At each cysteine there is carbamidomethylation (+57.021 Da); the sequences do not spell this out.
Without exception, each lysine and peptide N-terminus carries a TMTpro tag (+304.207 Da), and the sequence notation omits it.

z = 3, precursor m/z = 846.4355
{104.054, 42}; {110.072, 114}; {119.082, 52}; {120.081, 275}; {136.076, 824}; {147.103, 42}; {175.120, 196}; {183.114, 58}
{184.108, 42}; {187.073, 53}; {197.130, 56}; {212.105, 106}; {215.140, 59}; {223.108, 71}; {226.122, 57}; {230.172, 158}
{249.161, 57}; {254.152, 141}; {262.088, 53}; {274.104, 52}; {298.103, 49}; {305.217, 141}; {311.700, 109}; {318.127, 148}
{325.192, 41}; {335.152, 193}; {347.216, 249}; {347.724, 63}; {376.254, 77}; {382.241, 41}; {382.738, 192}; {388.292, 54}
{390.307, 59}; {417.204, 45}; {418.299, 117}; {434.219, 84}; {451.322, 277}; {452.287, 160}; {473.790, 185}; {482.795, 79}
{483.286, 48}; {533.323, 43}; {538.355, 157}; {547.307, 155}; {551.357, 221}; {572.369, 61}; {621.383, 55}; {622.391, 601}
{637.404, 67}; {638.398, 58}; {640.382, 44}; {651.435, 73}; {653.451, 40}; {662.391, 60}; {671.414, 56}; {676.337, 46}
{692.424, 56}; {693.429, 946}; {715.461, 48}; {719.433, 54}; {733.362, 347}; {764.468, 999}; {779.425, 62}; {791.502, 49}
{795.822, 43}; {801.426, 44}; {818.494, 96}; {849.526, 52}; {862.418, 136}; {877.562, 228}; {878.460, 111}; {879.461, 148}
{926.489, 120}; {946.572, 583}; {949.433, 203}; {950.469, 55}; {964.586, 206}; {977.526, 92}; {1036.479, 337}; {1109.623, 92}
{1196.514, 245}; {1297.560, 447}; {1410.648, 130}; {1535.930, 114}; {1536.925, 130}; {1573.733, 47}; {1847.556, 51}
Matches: {"FVAAALSYITCSSEGELVCR": 0.99}
Mods: only the fixed ones; Molecular formula: C104[13C]7H178N26[15N]2O35S2; Calculated mass: 2536.2626 Da; Matched intensity: 64%; Backbone bonds with an ion: 18 of 19; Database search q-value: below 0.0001; Source protein: BMP/retinoic acid-inducible neural-specific protein 2 (Brinp2, Q6DFY8); Protein positions: 272-291; Precursor neutral mass: 2536.285 Da; Order not shown by the fragments: G15-E16
Fragment annotation: 120.08 (Imm-F), 136.08 (Imm-Y), 175.12 (y1), 187.07 (int. EG), 197.13 (int. IT-H2O), 215.14 (int. IT), 262.09 (int. TC), 274.10 (int. SEG), 305.22 (tag ion), 318.13 (y2-NH3), 335.15 (y2), 434.22 (y3), 452.29 (b1), 547.31 (y4), 551.36 (b2), 622.39 (b3), 693.43 (b4), 733.36 (y6), 764.47 (b5), 862.42 (y7), 877.56 (b6), 946.57 (b7-H2O), 949.43 (y8), 964.59 (b7), 1036.48 (y9), 1109.62 (b8-H2O), 1196.51 (y10), 1297.56 (y11), 1410.65 (y12), 1573.73 (y13)

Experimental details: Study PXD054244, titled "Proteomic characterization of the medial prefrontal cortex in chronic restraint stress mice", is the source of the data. Species: Mus musculus. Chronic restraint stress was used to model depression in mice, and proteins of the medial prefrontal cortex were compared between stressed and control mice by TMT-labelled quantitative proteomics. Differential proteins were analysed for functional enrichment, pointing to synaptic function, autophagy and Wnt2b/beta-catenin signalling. The proteins had been digested by trypsin. Instrument for these spectra: Orbitrap Fusion Lumos.